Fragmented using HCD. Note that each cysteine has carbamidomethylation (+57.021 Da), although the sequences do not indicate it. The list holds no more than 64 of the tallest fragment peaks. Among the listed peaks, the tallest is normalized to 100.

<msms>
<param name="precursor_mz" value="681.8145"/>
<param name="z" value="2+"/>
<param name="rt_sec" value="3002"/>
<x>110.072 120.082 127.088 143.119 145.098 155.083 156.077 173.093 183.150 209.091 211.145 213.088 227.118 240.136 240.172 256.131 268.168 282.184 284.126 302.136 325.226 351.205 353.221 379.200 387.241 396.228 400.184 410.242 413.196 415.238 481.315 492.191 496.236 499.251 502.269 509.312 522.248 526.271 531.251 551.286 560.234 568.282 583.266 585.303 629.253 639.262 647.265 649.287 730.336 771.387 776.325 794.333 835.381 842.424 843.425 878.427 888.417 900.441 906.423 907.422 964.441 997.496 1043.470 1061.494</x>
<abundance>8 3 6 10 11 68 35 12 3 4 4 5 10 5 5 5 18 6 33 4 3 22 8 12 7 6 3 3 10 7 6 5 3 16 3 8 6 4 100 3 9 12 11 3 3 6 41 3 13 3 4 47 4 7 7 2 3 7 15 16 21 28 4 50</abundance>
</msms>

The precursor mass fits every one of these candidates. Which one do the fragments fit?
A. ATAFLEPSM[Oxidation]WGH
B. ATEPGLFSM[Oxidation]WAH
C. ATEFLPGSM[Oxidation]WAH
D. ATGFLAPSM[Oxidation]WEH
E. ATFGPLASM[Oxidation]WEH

Answer B: ATEPGLFSM[Oxidation]WAH.

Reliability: 0.99
Assigned peaks: 531.25 (y(9)++); 155.08 (b(2)-H2O); 1061.49 (y(9)); 794.33 (y(6)); 647.27 (y(5)); 156.08 (y(1)); 284.13 (b(3)-H2O); 997.50 (y(9)-CH4SO); 964.44 (y(8)); 268.17 (int PGL); 907.42 (y(7)); 499.25 (y(9)-CH4SO++); 730.34 (y(6)-CH4SO); 173.09 (b(2)); 583.27 (y(5)-CH4SO); 145.10 (a(2)); 413.20 (y(3)); 227.12 (y(2)); 560.23 (y(4)); 110.07 (H immonium); 843.43 (y(7)-CH4SO); 415.24 (int PGLF); 900.44 (y(8)-CH4SO); 522.25 (y(9)-H2O++); 492.19 (int SM[Oxidation]WA); 302.14 (b(3)); 776.33 (y(6)-H2O); 551.29 (b(6)-H2O); 120.08 (F immonium); 629.25 (y(5)-H2O); 496.24 (y(4)-CH4SO); 502.27 (int PGLFS)